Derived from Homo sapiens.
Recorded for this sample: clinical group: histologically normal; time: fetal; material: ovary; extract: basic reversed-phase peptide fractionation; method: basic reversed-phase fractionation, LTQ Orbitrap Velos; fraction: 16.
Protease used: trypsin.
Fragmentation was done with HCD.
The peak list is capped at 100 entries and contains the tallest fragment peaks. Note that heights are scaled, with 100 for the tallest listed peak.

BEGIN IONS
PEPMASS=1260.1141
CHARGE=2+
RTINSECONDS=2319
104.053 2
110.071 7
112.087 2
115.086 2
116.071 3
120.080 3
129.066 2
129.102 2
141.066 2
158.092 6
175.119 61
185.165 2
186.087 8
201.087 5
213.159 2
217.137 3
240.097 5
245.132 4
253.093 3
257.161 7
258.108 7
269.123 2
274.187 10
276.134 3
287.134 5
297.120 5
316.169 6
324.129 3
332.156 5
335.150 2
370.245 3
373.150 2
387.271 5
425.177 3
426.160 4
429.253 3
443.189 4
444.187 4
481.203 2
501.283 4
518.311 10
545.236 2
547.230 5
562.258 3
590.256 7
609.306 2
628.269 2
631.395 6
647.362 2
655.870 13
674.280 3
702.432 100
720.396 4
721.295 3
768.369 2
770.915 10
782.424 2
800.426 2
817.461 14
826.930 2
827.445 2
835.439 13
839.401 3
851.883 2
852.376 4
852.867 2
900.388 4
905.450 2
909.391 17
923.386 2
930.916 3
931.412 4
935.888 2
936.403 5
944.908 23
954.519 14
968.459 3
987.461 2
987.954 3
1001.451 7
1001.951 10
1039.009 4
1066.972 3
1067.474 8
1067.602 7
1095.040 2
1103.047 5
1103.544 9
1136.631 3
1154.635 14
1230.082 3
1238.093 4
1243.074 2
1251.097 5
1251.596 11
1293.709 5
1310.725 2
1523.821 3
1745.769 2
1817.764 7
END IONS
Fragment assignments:
- 175.119: y(1)+
- 274.187: y(2)+
- 387.271: y(3)+
- 518.311: y(4)+
- 631.395: y(5)+
- 702.432: y(6)+
- 817.461: y(7)+
- 954.519: y(8)+
- 1067.602: y(9)+
- 1154.635: y(10)+
- 1310.725: y(11)+
- 655.870: y(11)++
- 720.396: y(12)++
- 770.915: y(13)++
- 835.439: y(14)++
- 1039.009: y(17)++
- 1103.047: y(18)++
- 186.087: b(3)+
- 443.189: b(5)+
- 590.256: b(6)+
- 721.295: b(7)+
- 851.883: b(15)++
- 1817.764: b(16)+
- 909.391: b(16)++
- 944.908: b(17)++
- 1001.451: b(18)++
- 1066.972: b(19)++
- 257.161: y(2)-NH3+
- 370.245: y(3)-NH3+
- 501.283: y(4)-NH3+
- 800.426: y(7)-NH3+
- 1136.631: y(10)-H2O+
- 1293.709: y(11)-NH3+
- 647.362: y(11)-NH3++
- 826.930: y(14)-NH3++
- 297.120: b(4)-H2O+
- 425.177: b(5)-H2O+
- 426.160: b(5)-NH3+
- 674.280: b(12)-H2O++
- 900.388: b(16)-H2O++
- 936.403: b(17)-NH3++
- 158.092: a(3)+
- 562.258: a(6)+
- 1251.097: prec-H2O++
- 1251.596: prec-NH3++
- 129.066: internal-GA
- 185.165: internal-IV-CO
- 201.087: internal-AE
- 213.159: internal-IV
- 217.137: internal-IM-CO
- 240.097: internal-EQ-H2O
- 245.132: internal-IM
- 253.093: internal-HD
- 258.108: internal-EQ
- 276.134: internal-QF
- 316.169: internal-AIM
- 324.129: internal-HDA
- 429.253: internal-AIMI
- 104.053: Imm-M
- 110.071: Imm-H
- 112.087: Imm-R-NH3
- 120.080: Imm-F
- 1001.951: b(18)++ isotope
- 1067.474: b(19)++ isotope
- 1103.544: y(18)++ isotope
Peptide matches:
  GGAEQFMEETERSLHDAIMIVR, probability 99%
Molecular formula: C106H171N31O36S2 | Calculated mass: 2518.1944 Da | Precursor error: +7.6 ppm | Intensity explained: 85% | Bonds covered: 19 of 21 | Observed mass: 2518.214 Da